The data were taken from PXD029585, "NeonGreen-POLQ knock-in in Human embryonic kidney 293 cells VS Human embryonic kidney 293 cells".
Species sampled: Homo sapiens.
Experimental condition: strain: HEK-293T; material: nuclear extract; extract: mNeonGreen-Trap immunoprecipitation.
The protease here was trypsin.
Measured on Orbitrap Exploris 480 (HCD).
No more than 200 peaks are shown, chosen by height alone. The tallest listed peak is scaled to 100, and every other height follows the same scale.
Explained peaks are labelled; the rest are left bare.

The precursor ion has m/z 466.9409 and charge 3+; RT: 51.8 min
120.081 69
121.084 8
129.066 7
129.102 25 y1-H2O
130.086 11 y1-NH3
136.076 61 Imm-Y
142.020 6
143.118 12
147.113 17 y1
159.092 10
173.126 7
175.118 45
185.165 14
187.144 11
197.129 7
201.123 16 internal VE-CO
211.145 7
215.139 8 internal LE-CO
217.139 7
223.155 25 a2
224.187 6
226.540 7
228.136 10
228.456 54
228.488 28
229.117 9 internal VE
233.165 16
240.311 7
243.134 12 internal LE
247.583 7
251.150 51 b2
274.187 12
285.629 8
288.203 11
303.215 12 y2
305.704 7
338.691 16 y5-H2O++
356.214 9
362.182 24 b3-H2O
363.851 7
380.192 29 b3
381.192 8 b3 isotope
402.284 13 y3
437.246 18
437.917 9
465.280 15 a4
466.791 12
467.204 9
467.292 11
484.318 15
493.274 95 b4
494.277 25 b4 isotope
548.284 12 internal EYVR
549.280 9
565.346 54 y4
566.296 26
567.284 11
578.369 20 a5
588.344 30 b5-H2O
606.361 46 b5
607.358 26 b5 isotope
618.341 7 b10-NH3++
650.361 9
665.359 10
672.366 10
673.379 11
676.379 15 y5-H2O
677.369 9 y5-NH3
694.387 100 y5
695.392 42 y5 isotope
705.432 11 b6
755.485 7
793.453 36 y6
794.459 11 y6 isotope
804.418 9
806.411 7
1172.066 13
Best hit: HLELLVEYVRK
Confidence: 0.99
Modifications: none
Molecular formula: C65H107N17O17
Theoretical neutral mass: 1397.8031 Da
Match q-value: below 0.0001
Protein's organism: Homo sapiens
Neutral mass: 1397.801 Da
Order not fixed by the main ion series: H1-L2